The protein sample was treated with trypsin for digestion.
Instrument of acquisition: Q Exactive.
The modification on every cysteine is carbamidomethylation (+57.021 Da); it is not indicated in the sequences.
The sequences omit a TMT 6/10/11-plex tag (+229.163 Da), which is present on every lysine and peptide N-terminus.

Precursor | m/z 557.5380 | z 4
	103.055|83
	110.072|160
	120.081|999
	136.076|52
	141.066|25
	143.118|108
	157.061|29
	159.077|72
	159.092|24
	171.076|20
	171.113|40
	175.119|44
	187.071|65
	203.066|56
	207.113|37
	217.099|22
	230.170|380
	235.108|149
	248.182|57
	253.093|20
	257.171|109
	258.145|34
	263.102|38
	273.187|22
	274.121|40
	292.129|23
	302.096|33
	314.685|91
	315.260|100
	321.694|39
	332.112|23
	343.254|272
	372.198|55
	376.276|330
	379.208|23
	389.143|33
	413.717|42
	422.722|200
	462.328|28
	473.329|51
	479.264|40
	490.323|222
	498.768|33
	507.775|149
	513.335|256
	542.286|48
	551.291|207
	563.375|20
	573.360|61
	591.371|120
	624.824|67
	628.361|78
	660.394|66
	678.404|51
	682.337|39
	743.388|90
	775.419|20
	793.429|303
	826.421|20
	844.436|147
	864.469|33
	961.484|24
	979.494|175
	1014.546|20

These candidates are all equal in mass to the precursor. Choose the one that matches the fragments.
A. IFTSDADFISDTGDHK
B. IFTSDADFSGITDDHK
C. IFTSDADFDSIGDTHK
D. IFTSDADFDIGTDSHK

(B)
Number of matched b and y ions: 15 for A, 22 for B, 13 for C and 13 for D.

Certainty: almost certain
Fragment ions:
y1+: 376.276
y2+: 513.335
y2++: 257.171
y3+: 628.361
y3++: 314.685
y4+: 743.388
y4++: 372.198
y5+: 844.436
y5++: 422.722
y6++: 479.264
y7+: 1014.546
y7++: 507.775
y8++: 551.291
y9++: 624.824
y10++: 682.337
b1+: 343.254
b2+: 490.323
b3+: 591.371
b4+: 678.404
b5+: 793.429
b6+: 864.469
b7+: 979.494
y5-H2O+: 826.421
y5-H2O++: 413.717
y7-H2O++: 498.768
y8-H2O++: 542.286
b3-H2O+: 573.360
b4-H2O+: 660.394
b5-H2O+: 775.419
b7-H2O+: 961.484
a1+: 315.260
a2+: 462.328
a3+: 563.375
internal GI-CO: 143.118
internal DA-CO: 159.077
internal GI: 171.113
internal DA: 187.071
internal SD: 203.066
internal FS-CO: 207.113
internal FS-H2O: 217.099
internal FS: 235.108
internal DH: 253.093
internal SGI: 258.145
internal DF: 263.102
internal FSG-H2O: 274.121
internal FSG: 292.129
internal DAD: 302.096
internal TDD: 332.112
Imm-H: 110.072
Imm-F: 120.081
whole tag: 230.170